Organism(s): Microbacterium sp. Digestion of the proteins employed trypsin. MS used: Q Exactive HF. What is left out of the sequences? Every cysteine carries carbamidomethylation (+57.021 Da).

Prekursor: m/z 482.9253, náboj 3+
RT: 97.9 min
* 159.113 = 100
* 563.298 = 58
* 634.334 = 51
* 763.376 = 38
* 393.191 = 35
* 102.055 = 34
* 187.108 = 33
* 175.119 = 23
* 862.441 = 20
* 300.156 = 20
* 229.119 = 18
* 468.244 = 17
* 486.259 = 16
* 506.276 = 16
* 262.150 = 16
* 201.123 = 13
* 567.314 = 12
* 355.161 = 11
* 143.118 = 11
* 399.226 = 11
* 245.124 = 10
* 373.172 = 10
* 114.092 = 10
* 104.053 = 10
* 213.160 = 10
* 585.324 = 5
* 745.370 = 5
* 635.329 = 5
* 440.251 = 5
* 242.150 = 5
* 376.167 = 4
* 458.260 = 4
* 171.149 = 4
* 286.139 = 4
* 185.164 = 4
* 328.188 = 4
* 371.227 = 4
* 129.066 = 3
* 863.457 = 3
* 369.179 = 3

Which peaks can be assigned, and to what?
y1 at 175.119, y2 at 262.150, y3 at 393.191, y4 at 506.276, y5 at 563.298, y6 at 634.334, y7 at 763.376, y8 at 862.441, b2 at 187.108, b4 at 373.172, b5 at 486.259, b6 at 585.324, y2-NH3 at 245.124, y3-NH3 at 376.167, y7-H2O at 745.370, b4-H2O at 355.161, b5-H2O at 468.244, b6-H2O at 567.314, a2 at 159.113, a5 at 458.260, int AG at 129.066, int LV-CO at 185.164, int DL-CO at 201.123, int LV at 213.160, int DL at 229.119, int AGL at 242.150, int VAD at 286.139, int ADL at 300.156, int DLV at 328.188, int VADL at 399.226, imm(E) at 102.055, imm(M) at 104.053

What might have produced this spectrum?
* SVADLVVEAGLMSR (high, 99%)

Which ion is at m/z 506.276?
m/z 506.276 represents y4, namely the last 4 residues (LMSR), charge 1+.

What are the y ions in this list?
y1, y2, y3, y4, y5, y6, y7 and y8.

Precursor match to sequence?
Taking 482.9255 as the calculated m/z, the error equals -0.5 ppm.

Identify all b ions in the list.
b2, b4, b5 and b6.